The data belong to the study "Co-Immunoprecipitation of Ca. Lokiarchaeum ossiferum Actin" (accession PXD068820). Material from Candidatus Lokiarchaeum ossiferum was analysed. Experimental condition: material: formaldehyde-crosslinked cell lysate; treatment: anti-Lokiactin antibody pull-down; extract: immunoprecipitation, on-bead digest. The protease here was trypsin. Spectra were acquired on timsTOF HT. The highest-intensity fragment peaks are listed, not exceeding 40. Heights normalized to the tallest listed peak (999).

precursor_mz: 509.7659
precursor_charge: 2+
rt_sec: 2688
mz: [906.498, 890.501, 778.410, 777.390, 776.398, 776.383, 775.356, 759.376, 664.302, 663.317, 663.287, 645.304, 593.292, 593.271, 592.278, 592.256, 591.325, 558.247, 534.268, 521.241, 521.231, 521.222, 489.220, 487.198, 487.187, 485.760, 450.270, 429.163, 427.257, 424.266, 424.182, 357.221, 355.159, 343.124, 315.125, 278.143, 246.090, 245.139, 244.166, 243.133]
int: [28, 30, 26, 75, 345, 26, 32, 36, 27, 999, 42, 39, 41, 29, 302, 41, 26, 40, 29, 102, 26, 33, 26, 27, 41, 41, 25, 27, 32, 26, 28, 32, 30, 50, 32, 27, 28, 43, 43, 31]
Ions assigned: 521.241 y4, 592.278 y5 +A, 663.317 y6 +A, 776.398 y7 +L, 243.133 b2 +[Acetyl]-SL, 427.257 b4 +LA, 645.304 y6-18, 759.376 y7-17, 246.090 internal NM
Ranked matches:
* [Acetyl]-SLLAAENMK (secure)
Precursor mass error: +0.8 ppm
Cleavages seen: 4 of 8
Residues the ladder does not order: S1-L2, E6-K9